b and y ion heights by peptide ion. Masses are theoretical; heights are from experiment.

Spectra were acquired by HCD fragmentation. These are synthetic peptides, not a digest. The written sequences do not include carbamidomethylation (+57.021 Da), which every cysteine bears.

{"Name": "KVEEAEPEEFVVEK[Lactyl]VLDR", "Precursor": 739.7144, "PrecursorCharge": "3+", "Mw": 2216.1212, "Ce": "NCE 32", "peaks": [[175.119, 48, "y(1)"], [228.171, 1, "b(2)"], [279.150, 1, "b(5)++"], [290.146, 63, "y(2)"], [343.671, 1, "b(6)++"], [351.711, 5, "y(5)++"], [357.213, 4, "b(3)"], [392.198, 2, "b(7)++"], [403.230, 36, "y(3)"], [416.232, 5, "y(6)++"], [456.719, 4, "b(8)++"], [465.766, 10, "y(7)++"], [486.256, 6, "b(4)"], [502.298, 42, "y(4)"], [515.301, 2, "y(8)++"], [521.240, 13, "b(9)++"], [557.293, 11, "b(5)"], [588.835, 1, "y(9)++"], [594.775, 9, "b(10)++"], [644.309, 5, "b(11)++"], [653.356, 1, "y(10)++"], [686.336, 49, "b(6)"], [693.843, 2, "b(12)++"], [702.414, 43, "y(5)"], [758.364, 1, "b(13)++"], [766.404, 3, "y(12)++"], [783.388, 2, "b(7)"], [830.925, 1, "y(13)++"], [831.457, 73, "y(6)"], [858.422, 2, "b(14)++"], [907.957, 1, "b(15)++"], [912.431, 17, "b(8)"], [930.525, 100, "y(7)"], [964.499, 1, "b(16)++"], [1029.594, 24, "y(8)"], [1041.474, 55, "b(9)"], [1176.662, 8, "y(9)"], [1188.542, 39, "b(10)"], [1287.610, 17, "b(11)"], [1305.705, 4, "y(10)"], [1386.679, 4, "b(12)"], [1434.747, 1, "y(11)"], [1515.721, 3, "b(13)"], [1531.800, 1, "y(12)"], [1715.837, 1, "b(14)"], [1814.906, 1, "b(15)"]]}

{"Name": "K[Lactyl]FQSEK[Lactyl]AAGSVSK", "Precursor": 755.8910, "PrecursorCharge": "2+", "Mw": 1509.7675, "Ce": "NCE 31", "peaks": [[147.113, 13, "y(1)"], [234.145, 37, "y(2)"], [333.213, 30, "y(3)"], [348.192, 71, "b(2)"], [420.245, 3, "y(4)"], [476.250, 28, "b(3)"], [477.267, 52, "y(5)"], [482.243, 24, "b(7)++"], [517.761, 20, "b(8)++"], [548.304, 100, "y(6)"], [619.341, 58, "y(7)"], [682.838, 4, "b(12)++"], [692.325, 18, "b(5)"], [819.457, 44, "y(8)"], [948.500, 23, "y(9)"], [1034.515, 4, "b(8)"], [1035.532, 49, "y(10)"], [1163.590, 14, "y(11)"]]}

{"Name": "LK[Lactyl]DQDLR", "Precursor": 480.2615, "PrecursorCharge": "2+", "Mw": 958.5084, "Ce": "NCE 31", "peaks": [[175.119, 30, "y(1)"], [266.148, 1, "y(4)++"], [288.203, 60, "y(2)"], [314.207, 24, "b(2)"], [336.664, 1, "b(5)++"], [403.230, 5, "y(3)"], [423.719, 11, "y(6)++"], [429.234, 9, "b(3)"], [531.289, 21, "y(4)"], [557.293, 2, "b(4)"], [646.315, 100, "y(5)"], [672.320, 10, "b(5)"], [785.404, 1, "b(6)"], [846.432, 48, "y(6)"]]}

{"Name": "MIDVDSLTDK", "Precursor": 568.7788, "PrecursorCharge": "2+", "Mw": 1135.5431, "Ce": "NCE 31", "peaks": [[147.113, 38, "y(1)"], [245.132, 26, "b(2)"], [262.140, 13, "y(2)"], [360.159, 28, "b(3)"], [363.187, 24, "y(3)"], [389.203, 2, "y(7)++"], [459.227, 3, "b(4)"], [503.259, 1, "y(9)++"], [563.304, 26, "y(5)"], [574.254, 1, "b(5)"], [678.330, 27, "y(6)"], [777.399, 27, "y(7)"], [875.418, 6, "b(8)"], [892.426, 100, "y(8)"], [990.445, 1, "b(9)"], [1005.510, 28, "y(9)"]]}

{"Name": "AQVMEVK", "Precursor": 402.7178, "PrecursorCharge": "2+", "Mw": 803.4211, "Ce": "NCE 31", "peaks": [[147.113, 30, "y(1)"], [200.103, 83, "b(2)"], [246.181, 56, "y(2)"], [253.636, 3, "y(4)++"], [299.171, 6, "b(3)"], [303.170, 1, "y(5)++"], [367.199, 2, "y(6)++"], [375.224, 14, "y(3)"], [430.212, 1, "b(4)"], [506.264, 41, "y(4)"], [605.333, 100, "y(5)"], [658.323, 1, "b(6)"], [733.391, 3, "y(6)"]]}

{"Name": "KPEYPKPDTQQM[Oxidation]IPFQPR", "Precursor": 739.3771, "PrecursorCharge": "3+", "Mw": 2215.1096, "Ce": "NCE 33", "peaks": [[175.119, 23, "y(1)"], [226.155, 24, "b(2)"], [272.172, 13, "y(2)"], [322.679, 9, "y(5)++"], [355.198, 3, "b(3)"], [400.230, 4, "y(3)"], [518.261, 13, "b(4)"], [528.772, 1, "b(9)++"], [547.299, 5, "y(4)"], [592.801, 4, "b(10)++"], [615.314, 4, "b(5)"], [644.352, 100, "y(5)"], [656.830, 5, "b(11)++"], [730.348, 8, "b(12)++"], [737.361, 5, "y(12)++"], [743.409, 5, "b(6)"], [757.436, 18, "y(6)"], [786.890, 2, "b(13)++"], [835.416, 2, "b(14)++"], [840.461, 12, "b(7)"], [849.935, 10, "y(14)++"], [904.471, 11, "y(7)"], [931.467, 3, "y(15)++"], [955.488, 6, "b(8)"], [1032.530, 7, "y(8)"], [1044.515, 8, "y(17)++"], [1056.536, 4, "b(9)"], [1160.588, 2, "y(9)"], [1184.595, 5, "b(10)"], [1261.636, 3, "y(10)"], [1312.653, 2, "b(11)"], [1473.715, 8, "y(12)"]]}